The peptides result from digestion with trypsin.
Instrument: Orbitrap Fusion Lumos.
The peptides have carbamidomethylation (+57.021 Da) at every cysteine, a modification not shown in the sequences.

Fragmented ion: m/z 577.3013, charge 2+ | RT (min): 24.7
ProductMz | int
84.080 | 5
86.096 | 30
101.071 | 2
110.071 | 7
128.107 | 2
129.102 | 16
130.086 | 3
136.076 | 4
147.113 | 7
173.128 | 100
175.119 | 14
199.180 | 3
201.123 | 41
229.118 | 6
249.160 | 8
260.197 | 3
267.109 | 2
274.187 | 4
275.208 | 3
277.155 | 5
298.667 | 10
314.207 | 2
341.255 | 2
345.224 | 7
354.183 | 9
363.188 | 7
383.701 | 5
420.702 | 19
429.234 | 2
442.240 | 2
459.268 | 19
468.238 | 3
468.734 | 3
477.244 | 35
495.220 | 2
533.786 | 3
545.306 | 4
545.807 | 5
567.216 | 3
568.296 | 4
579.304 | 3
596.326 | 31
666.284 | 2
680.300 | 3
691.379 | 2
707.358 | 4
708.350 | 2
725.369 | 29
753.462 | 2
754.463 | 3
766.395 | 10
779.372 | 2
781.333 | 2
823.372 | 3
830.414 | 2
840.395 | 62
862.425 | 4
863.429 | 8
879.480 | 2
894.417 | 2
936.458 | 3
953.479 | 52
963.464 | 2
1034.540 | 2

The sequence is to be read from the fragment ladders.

The precursor at m/z 577.3013, charge 2+, has a neutral mass of 1152.588 Da.

y series, reading in from the C-terminus, initial value water plus a proton (19.018):
y1 175.119: +156.101 = R
y2 274.187: +99.068 = V
y3 345.224: +71.037 = A
y4 459.268: +114.044 = N
y5 596.326: +137.058 = H
y6 725.369: +129.043 = E
y7 840.395: +115.026 = D
y8 953.479: +113.084 = L/I
Delta (MH+ - last y): 200.12 = a gap (could be L/I + S, or T + V, in either order)

b series, read from the N-terminus, starting from a proton (1.007):
b2 201.123: +200.116 = a gap (could be L/I + S, or T + V, in either order)
b3 314.207: +113.084 = L/I
b4 429.234: +115.027 = D

These singly charged ions give only part of the sequence: [200.116 Da]LDEHNAVR. Mass does not tell L from I, so L stands for either.

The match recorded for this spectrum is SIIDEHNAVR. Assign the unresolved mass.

Gap 200.116 -> SI (200.116)
Peptide mass: 1152.589 Da (calculated).

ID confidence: 99%
Explained peaks: 86.096 immonium L/I; 110.071 immonium H; 173.128 a2; 175.119 y1; 201.123 b2; 229.118 ID internal; 267.109 EH internal; 274.187 y2; 298.667 y5^2; 314.207 b3; 345.224 y3; 354.183 y6-H2O^2; 363.188 y6^2; 420.702 y7^2; 429.234 b4; 442.240 y4-NH3; 459.268 y4; 468.238 y8-H2O^2; 468.734 y8-NH3^2; 477.244 y8^2; 495.220 IDEH internal; 533.786 y9^2; 568.296 precursor-H2O^2; 579.304 y5-NH3; 596.326 y5; 707.358 y6-H2O; 725.369 y6; 823.372 y7-NH3; 840.395 y7; 936.458 y8-NH3; 953.479 y8